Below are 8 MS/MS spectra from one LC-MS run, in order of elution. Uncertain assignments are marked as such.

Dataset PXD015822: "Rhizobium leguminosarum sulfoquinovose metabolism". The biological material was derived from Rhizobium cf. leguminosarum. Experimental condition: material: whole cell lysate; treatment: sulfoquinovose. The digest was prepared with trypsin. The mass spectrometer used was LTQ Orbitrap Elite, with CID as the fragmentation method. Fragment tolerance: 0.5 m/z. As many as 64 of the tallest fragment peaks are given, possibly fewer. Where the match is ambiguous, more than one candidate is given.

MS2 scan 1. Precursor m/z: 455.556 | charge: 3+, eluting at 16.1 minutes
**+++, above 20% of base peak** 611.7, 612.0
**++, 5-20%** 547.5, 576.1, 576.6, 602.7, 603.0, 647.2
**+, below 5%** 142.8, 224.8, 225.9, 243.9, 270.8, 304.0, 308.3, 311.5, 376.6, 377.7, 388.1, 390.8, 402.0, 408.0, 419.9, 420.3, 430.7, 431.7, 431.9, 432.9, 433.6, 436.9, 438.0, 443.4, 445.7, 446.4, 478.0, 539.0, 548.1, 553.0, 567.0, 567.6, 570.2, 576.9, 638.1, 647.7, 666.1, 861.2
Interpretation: AAAGPHPTGTAEER - near certain, 99%
Monoisotopic mass: 1363.6480 Da
Bond coverage: 4 of 13
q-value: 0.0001
Protein: Amino acid ABC transporter permease/ATP-binding protein (HLI17_02905, A0A7Y2R0Z7)
Fragment matches:
- y12 2+, 611.7
- y11 2+, 576.1
- y12-H2O 2+, 603.0
- y13 2+, 647.2
- y10 2+, 548.1

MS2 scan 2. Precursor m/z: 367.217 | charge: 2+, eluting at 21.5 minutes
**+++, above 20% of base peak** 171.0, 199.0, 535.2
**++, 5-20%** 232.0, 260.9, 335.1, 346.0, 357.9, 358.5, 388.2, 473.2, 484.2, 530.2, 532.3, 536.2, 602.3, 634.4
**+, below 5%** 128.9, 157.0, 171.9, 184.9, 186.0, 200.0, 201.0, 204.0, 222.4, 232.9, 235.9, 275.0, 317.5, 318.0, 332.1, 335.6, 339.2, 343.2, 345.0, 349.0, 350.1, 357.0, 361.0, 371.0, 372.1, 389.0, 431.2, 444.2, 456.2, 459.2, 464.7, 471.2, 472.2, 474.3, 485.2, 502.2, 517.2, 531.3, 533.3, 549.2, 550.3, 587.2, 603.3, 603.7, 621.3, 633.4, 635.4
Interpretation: VVM(+15.99)LAGK - near certain, 99%
Monoisotopic mass: 732.4204 Da
Bond coverage: 5 of 6
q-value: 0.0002
Fragment matches:
- y5, 535.2
- a2, 171.0
- b2, 199.0
- precursor-H2O 2+, 357.9
- y5 isotope, 536.2
- y6, 634.4
- y4, 388.2
- b3, 346.0
- b5, 530.2
- y2, 204.0
- y6 isotope, 635.4
- y3, 275.0
- y5-H2O, 517.2
- y6 2+, 317.5

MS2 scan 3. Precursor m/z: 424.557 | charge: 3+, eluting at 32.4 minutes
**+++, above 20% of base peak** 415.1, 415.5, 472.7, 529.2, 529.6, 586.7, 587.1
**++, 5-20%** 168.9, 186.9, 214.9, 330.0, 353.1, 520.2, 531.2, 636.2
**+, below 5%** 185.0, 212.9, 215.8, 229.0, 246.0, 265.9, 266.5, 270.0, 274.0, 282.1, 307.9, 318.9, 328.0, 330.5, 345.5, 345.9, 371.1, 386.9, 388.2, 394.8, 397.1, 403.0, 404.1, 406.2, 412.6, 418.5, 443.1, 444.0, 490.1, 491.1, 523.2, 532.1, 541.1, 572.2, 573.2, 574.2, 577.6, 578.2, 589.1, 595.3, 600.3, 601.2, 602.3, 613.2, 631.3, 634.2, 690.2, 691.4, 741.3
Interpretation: VDIDGIKPDGSR - toss-up, 50%; or VDIDGLKPDGSR - toss-up, 50%
Fragment matches for the first candidate:
- y10 2+, 529.2
- y9 2+, 472.7
- y11 2+, 586.7
- y8 2+, 415.1
- y10 3+, 353.1
- y6 2+, 330.0
- y5, 531.2
- b4, 443.1
- b3, 328.0
- b6, 613.2
- y5 isotope, 532.1
- b4 isotope, 444.0

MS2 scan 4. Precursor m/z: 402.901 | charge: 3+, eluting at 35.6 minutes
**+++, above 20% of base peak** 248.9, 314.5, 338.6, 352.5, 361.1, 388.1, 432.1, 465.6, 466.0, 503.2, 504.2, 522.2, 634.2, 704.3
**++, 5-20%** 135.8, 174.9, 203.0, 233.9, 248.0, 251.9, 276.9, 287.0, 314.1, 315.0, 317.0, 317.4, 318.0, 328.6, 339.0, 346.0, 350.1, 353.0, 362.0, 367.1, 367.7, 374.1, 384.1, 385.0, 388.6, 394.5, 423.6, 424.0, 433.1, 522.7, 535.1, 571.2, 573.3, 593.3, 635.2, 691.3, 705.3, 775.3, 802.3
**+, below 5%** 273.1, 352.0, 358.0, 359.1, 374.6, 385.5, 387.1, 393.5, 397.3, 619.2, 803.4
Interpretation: YLKPAMAALTK - near certain, 99%
Monoisotopic mass: 1205.6842 Da
Bond coverage: 8 of 10
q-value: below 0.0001
Fragment matches:
- y9 2+, 465.6
- y5, 503.2
- y4, 432.1
- b6 2+, 352.5
- b7 2+, 388.1
- a2, 248.9
- y3, 361.1
- y10 2+, 522.2
- y5 isotope, 504.2
- y6, 634.2
- b6, 704.3
- b8 2+, 423.6
- y5 2+ or b4 2+, 251.9
- b5, 573.3
- b2, 276.9
- y6 2+, 317.4
- y4 isotope, 433.1
- y2, 248.0
- b7, 775.3
- y8, 802.3
- b3 2+, 203.0
- y6 isotope, 635.2
- b5 2+, 287.0
- y3 isotope, 362.0
- b3-H2O, 387.1

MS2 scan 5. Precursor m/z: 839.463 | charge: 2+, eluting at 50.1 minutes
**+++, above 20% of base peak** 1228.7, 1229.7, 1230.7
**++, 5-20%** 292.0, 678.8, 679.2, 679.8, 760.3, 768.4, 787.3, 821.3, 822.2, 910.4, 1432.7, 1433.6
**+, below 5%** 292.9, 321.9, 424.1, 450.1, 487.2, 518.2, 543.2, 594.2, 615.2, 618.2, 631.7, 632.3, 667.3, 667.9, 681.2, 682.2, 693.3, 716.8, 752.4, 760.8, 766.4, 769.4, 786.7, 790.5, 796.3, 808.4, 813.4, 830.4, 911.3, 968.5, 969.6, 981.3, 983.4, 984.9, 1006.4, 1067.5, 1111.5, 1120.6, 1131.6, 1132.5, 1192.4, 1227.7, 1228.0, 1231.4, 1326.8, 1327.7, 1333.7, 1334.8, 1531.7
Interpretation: SAYKPYEAPIAAAVVK - near certain, 99%
Monoisotopic mass: 1676.9138 Da
Bond coverage: 10 of 15
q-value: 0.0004
Fragment matches:
- y12, 1228.7
- y12 isotope, 1229.7
- y13 2+, 678.8
- y8, 768.4
- b14 isotope, 1433.6
- b14, 1432.7
- b7-NH3, 822.2
- b7-H2O, 821.3
- b8, 910.4
- y11, 1131.6
- b3, 321.9
- precursor-H2O 2+, 830.4
- y10, 968.5
- y8 isotope, 769.4
- b13, 1333.7
- b10, 1120.6
- b15, 1531.7
- b13 isotope, 1334.8
- b4, 450.1
- b6-NH3, 693.3
- y5, 487.2
- y10 isotope, 969.6
- y11 isotope, 1132.5

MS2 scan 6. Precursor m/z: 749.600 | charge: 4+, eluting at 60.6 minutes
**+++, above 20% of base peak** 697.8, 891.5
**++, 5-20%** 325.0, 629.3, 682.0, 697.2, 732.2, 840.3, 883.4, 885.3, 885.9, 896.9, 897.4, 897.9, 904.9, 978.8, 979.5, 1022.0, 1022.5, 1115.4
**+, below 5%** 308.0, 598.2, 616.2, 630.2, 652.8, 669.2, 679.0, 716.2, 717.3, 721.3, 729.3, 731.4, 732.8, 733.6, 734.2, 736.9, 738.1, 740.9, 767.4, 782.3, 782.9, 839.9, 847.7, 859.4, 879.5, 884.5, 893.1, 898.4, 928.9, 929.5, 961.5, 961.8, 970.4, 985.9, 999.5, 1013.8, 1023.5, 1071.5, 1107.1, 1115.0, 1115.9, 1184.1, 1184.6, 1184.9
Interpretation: NPIPPTM(+15.99)WSYNDAVQDDKYDPDAAKK - very likely, 90%
Monoisotopic mass: 2994.3706 Da
Bond coverage: 8 of 25
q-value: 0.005
Fragment matches:
- y23 3+, 891.5
- y12 2+, 697.8
- y16 2+, 896.9
- y17 2+, 978.8
- y23-H2O 3+, 885.3
- b3, 325.0
- y18 2+, 1022.0
- y6, 629.3
- y19 2+, 1115.0
- b7, 767.4
- y15 2+, 839.9
- b20 2+, 1184.1
- y6 isotope, 630.2

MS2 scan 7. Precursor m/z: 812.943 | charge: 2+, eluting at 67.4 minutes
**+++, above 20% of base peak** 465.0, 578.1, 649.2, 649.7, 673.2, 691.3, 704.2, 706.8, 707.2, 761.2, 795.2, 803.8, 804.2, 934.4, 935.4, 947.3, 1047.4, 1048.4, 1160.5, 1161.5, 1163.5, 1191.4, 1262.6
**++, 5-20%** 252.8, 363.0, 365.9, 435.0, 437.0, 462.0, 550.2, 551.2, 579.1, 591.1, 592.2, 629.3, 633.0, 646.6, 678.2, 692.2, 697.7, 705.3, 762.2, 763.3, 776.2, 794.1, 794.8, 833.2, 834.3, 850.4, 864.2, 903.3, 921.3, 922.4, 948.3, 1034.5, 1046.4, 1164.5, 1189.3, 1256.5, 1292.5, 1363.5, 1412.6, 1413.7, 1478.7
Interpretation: VIDHLLTEIEVTDK - near certain, 99%
Monoisotopic mass: 1623.8720 Da
Bond coverage: 13 of 13
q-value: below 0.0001
Protein: Trigger factor (tig, A0A2Z4Y9I1)
Fragment matches:
- y9, 1047.4
- y8, 934.4
- b5, 578.1
- y9 isotope, 1048.4
- y10, 1160.5
- precursor-H2O 2+, 803.8
- y12 2+, 706.8
- y11 2+, 649.2
- b6, 691.3
- b4, 465.0
- y8 isotope, 935.4
- y6, 704.2
- y10 isotope, 1161.5
- b11, 1262.6
- b6-H2O, 673.2
- b10, 1163.5
- b12, 1363.5
- y3, 363.0
- a5, 550.2
- b9, 1034.5
- b5 isotope, 579.1
- y4, 462.0
- y7, 833.2
- b13, 1478.7
- b8, 921.3
- y12, 1412.6
- y5, 591.1
- y6 isotope, 705.3
- b10 isotope, 1164.5
- b6 isotope, 692.2
- y13 2+, 763.3
- b8-H2O, 903.3
- y12 isotope, 1413.7
- b8 isotope, 922.4

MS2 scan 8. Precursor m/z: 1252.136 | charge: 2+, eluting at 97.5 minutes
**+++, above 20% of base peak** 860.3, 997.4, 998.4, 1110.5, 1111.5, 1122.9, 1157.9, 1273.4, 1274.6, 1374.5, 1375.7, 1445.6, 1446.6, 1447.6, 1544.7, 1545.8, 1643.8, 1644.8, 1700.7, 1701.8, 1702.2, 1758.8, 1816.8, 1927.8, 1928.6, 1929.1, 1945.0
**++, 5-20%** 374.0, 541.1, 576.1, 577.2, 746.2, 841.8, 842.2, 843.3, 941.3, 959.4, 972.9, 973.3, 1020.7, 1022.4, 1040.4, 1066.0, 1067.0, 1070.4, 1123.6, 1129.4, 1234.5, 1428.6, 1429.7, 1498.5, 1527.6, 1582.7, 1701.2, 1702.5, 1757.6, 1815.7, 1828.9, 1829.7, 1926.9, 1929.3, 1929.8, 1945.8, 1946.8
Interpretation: STALSVEDGVVATYIHNAVSDGLGK - near certain, 99%
Monoisotopic mass: 2502.2602 Da
Bond coverage: 16 of 24
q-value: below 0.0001
Fragment matches:
- y14, 1445.6
- y15, 1544.7
- y14 isotope, 1446.6
- y10, 997.4
- y13, 1374.5
- y15 isotope, 1545.8
- y17, 1700.7
- y13 isotope, 1375.7
- y12, 1273.4
- y11, 1110.5
- y10 isotope, 998.4
- b19, 1927.8
- y16 or b16, 1643.8
- y19, 1945.0
- b19 isotope, 1928.6
- y23 2+, 1157.9
- b9 or y9, 860.3
- b10-H2O, 941.3
- y18, 1815.7
- b18, 1828.9
- y6, 576.1
- y20 2+, 1022.4
- y21 2+, 1066.0
- b18 isotope, 1829.7
- y8, 746.2
- y15-NH3, 1527.6
- b6-H2O, 541.1
- y19 2+, 972.9
- b17, 1757.6
- b11-H2O, 1040.4
- y19-H2O, 1926.9
- y19 isotope, 1945.8
- b10, 959.4
- y4, 374.0
- b12, 1129.4
- y14-NH3, 1428.6